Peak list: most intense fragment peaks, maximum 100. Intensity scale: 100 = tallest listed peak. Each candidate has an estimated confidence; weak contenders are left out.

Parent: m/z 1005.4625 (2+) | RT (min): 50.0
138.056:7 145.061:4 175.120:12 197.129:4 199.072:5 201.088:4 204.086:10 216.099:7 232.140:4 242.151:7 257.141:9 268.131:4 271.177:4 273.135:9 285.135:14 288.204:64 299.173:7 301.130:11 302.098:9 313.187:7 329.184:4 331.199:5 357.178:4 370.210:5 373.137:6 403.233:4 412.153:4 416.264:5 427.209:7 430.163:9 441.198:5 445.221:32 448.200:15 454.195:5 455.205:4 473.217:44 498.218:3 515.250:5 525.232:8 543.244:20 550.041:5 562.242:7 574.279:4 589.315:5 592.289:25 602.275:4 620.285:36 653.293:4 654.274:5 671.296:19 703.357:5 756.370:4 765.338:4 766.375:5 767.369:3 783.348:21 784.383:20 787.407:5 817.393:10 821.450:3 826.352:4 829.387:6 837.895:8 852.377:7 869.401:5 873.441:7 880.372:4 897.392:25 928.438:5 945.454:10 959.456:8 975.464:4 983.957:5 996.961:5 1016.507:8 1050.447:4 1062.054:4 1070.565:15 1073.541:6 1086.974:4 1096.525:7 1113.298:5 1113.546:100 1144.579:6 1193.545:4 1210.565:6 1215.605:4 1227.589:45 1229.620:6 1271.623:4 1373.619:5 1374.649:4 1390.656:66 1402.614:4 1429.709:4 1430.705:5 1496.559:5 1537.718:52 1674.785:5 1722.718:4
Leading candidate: ATYHFYNPAQNNWDLR (confidence 0.99)
Modifications: none
Formula: C92H124N26O26
Precursor mass error: -3.8 ppm
Observed mass: 2008.910 Da
Order taken from the database: A1-Y3, P8-A9
Fragment matches: 175.120 is y1, 288.204 is y2, 403.233 is y3, 589.315 is y4, 703.357 is y5, 817.393 is y6, 945.454 is y7, 1113.546 is y9, 1227.589 is y10, 1390.656 is y11, 1537.718 is y12, 1674.785 is y13, 837.895 is y13++, 473.217 is b4, 620.285 is b5, 783.348 is b6, 897.392 is b7, 1193.545 is b10, 1722.718 is b14, 271.177 is y2-NH3, 928.438 is y7-NH3, 1096.525 is y9-NH3, 1210.565 is y10-NH3, 1373.619 is y11-NH3, 829.387 is y13-NH3++, 455.205 is b4-H2O, 602.275 is b5-H2O, 765.338 is b6-H2O, 880.372 is b7-NH3, 445.221 is a4, 592.289 is a5, 869.401 is a7, 996.961 is prec-NH3++, 257.141 is int HF-CO, 273.135 is int YH-CO, 285.135 is int HF, 301.130 is int YH, 448.200 is int YHF, 562.242 is int HFYN

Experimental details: Sample details: organism: Arabidopsis thaliana; strain: Columbia; material: submerged culture medium; genotype: wild type; medium: B5 liquid medium with 1% sucrose; extract: Lys-C/trypsin digest. Protease: trypsin. Spectra from Q Exactive, fragmentation method HCD.